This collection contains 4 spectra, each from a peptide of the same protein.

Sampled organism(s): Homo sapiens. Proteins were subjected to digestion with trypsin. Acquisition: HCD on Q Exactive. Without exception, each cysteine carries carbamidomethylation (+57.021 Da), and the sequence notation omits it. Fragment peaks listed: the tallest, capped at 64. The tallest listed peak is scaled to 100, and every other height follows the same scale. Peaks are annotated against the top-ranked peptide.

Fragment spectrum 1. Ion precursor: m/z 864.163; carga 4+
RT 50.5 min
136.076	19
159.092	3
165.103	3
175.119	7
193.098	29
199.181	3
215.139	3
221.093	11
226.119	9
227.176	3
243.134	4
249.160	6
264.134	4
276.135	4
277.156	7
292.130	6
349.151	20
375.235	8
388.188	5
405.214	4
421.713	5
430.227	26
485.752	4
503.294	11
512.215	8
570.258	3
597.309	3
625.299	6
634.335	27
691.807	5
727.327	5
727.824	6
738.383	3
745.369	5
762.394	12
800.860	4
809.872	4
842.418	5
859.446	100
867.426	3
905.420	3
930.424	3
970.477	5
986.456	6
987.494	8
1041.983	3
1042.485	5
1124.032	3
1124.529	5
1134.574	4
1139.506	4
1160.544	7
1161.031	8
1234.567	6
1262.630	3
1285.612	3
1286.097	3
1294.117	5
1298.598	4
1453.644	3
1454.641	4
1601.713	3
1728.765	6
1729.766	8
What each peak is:
- 175.12: y(1)
- 375.24: y(3)
- 503.29: y(4)
- 634.34: y(5)
- 762.39: y(6)
- 859.45: y(7)
- 430.23: y(7)^2
- 1134.57: y(9)
- 1262.63: y(11)
- 1294.12: y(21)^2
- 221.09: b(2)
- 349.15: b(3)
- 512.22: b(4)
- 625.30: b(5)
- 738.38: b(6)
- 867.43: b(7)
- 1160.54: b(19)^2
- 745.37: y(6)-NH3
- 842.42: y(7)-NH3
- 421.71: y(7)-NH3^2
- 970.48: y(8)-NH3
- 930.42: b(15)-NH3^2
- 193.10: a(2)
- 199.18: int LL-CO
- 215.14: int LE-CO
- 226.12: int QP
- 227.18: int LL
- 243.13: int LE
- 249.16: int YL-CO
- 264.13: int YQ-CO
- 276.14: int FQ
- 277.16: int YL
- 292.13: int YQ
- 405.21: int QYL
- 136.08: imm Y
- 159.09: imm W
Top candidate: GYQYLLEPGDFRHWNEWGAFQPQMQSLR
Est. probability: 0.99

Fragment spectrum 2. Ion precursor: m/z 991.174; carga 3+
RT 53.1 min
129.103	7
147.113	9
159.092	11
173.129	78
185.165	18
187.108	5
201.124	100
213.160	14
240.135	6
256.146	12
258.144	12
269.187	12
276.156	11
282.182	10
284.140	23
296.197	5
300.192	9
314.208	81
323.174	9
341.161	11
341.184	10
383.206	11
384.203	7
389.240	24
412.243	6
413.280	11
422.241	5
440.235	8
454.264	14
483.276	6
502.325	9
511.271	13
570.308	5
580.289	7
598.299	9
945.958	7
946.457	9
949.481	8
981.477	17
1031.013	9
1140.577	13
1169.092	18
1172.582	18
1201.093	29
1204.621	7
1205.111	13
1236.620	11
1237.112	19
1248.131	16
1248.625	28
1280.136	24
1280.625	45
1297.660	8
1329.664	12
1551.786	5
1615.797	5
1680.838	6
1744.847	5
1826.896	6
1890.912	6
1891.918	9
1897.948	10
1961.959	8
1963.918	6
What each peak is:
- 147.11: y(1)
- 276.16: y(2)
- 389.24: y(3)
- 502.33: y(4)
- 1890.91: y(15)
- 945.96: y(15)^2
- 1961.96: y(16)
- 981.48: y(16)^2
- 1031.01: y(17)^2
- 1172.58: y(19)^2
- 1201.09: y(20)^2
- 1236.62: y(21)^2
- 1280.14: y(22)^2
- 1329.66: y(23)^2
- 201.12: b(2)
- 314.21: b(3)
- 413.28: b(4)
- 129.10: y(1)-H2O
- 258.14: y(2)-H2O
- 1897.95: y(16)-CH4SO
- 949.48: y(16)-CH4SO^2
- 1140.58: y(19)-CH4SO^2
- 1169.09: y(20)-CH4SO^2
- 1248.13: y(22)-CH4SO^2
- 1297.66: y(23)-CH4SO^2
- 296.20: b(3)-H2O
- 173.13: a(2)
- 185.17: int IV-CO
- 187.11: int VS
- 213.16: int IV
- 256.15: int PW-CO
- 282.18: int IVS-H2O
- 284.14: int PW
- 300.19: int IVS
- 341.16: int GPW
- 159.09: imm W
- 946.46: y(15)^2 M+1
- 1237.11: y(21)^2 M+1
- 1248.63: y(22)-CH4SO^2 M+1
- 1891.92: y(15) M+1
Top candidate: SIIVSAGPWVAFEQSNFRGEM[Oxidation]FILEK
Est. probability: 0.99

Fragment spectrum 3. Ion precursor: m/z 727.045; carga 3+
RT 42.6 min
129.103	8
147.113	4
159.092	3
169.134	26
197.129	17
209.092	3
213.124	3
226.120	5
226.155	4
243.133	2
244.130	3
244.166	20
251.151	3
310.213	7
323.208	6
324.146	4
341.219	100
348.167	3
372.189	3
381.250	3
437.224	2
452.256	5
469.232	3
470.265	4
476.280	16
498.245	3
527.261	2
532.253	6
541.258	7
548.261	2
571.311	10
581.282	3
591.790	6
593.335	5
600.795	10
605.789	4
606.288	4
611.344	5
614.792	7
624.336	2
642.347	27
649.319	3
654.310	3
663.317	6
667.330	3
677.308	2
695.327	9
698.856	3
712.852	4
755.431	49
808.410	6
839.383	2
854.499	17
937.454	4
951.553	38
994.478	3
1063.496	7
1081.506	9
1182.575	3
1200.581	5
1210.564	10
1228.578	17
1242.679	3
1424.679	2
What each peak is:
- 147.11: y(1)
- 244.17: y(2)
- 341.22: y(3)
- 470.27: y(4)
- 571.31: y(5)
- 642.35: y(6)
- 755.43: y(7)
- 854.50: y(8)
- 951.55: y(9)
- 476.28: y(9)^2
- 593.34: y(11)^2
- 1242.68: y(12)
- 244.13: b(2)
- 372.19: b(3)
- 695.33: b(5)
- 348.17: b(5)^2
- 808.41: b(6)
- 937.45: b(7)
- 469.23: b(7)^2
- 994.48: b(8)
- 1081.51: b(9)
- 541.26: b(9)^2
- 1228.58: b(10)
- 614.79: b(10)^2
- 663.32: b(11)^2
- 712.85: b(12)^2
- 129.10: y(1)-H2O
- 226.16: y(2)-H2O
- 323.21: y(3)-H2O
- 452.26: y(4)-H2O
- 624.34: y(6)-H2O
- 226.12: b(2)-H2O
- 1063.50: b(9)-H2O
- 532.25: b(9)-H2O^2
- 1210.56: b(10)-H2O
- 605.79: b(10)-H2O^2
- 654.31: b(11)-H2O^2
- 667.33: a(5)
- 1200.58: a(10)
- 169.13: int PV-CO
- 197.13: int PV
- 243.13: int LE
- 251.15: int HL
- 310.21: int PVL
- 324.15: int WH
- 381.25: int PVLA
- 611.34: int PVLATE
- 159.09: imm W
- 606.29: b(10)-H2O^2 M+1
Top candidate: DKQWHLEGSFPVLATEPPK
Est. probability: 0.99

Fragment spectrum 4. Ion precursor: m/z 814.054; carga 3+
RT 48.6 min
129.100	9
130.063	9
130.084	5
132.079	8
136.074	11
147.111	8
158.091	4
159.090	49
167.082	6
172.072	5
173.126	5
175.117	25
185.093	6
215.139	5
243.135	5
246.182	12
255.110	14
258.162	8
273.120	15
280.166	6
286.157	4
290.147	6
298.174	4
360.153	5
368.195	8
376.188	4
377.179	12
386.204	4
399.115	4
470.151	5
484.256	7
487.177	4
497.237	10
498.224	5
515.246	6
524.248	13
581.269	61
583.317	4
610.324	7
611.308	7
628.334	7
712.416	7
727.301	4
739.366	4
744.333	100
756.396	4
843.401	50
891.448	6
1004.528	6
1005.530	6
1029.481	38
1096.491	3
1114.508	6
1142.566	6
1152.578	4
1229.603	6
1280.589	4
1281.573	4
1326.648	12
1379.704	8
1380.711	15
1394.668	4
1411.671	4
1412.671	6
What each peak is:
- 175.12: y(1)
- 290.15: y(2)
- 377.18: y(3)
- 524.25: y(4)
- 581.27: y(5)
- 744.33: y(6)
- 843.40: y(7)
- 1029.48: y(8)
- 1142.57: y(9)
- 1229.60: y(10)
- 1326.65: y(11)
- 172.07: b(2)
- 273.12: b(3)
- 386.20: b(4)
- 515.25: b(5)
- 628.33: b(6)
- 756.40: b(7)
- 1114.51: b(11)
- 1411.67: b(14)
- 158.09: y(1)-NH3
- 360.15: y(3)-NH3
- 727.30: y(6)-NH3
- 255.11: b(3)-H2O
- 368.20: b(4)-H2O
- 497.24: b(5)-H2O
- 498.22: b(5)-NH3
- 610.32: b(6)-H2O
- 611.31: b(6)-NH3
- 739.37: b(7)-NH3
- 1096.49: b(11)-H2O
- 1280.59: b(13)-H2O
- 1281.57: b(13)-NH3
- 167.08: int PS-H2O
- 185.09: int PS
- 215.14: int TI
- 243.14: int IE
- 258.16: int WV-CO
- 286.16: int WV
- 484.26: int PSLW
- 136.07: imm Y
- 159.09: imm W
- 1412.67: b(14) M+1
Top candidate: GNTIEIQGDDAPSLWVYGFSDR
Est. probability: 0.99

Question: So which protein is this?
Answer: Beta-crystallin B1 (CRYBB1, P53674).

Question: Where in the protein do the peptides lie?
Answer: SIIVSAGPWVAFEQSNFRGEMFILEK (93-118), GNTIEIQGDDAPSLWVYGFSDR (161-182), GYQYLLEPGDFRHWNEWGAFQPQMQSLR (203-230), DKQWHLEGSFPVLATEPPK (234-252).

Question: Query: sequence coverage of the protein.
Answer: The sequence coverage is 95 of 252 residues, equal to 38%.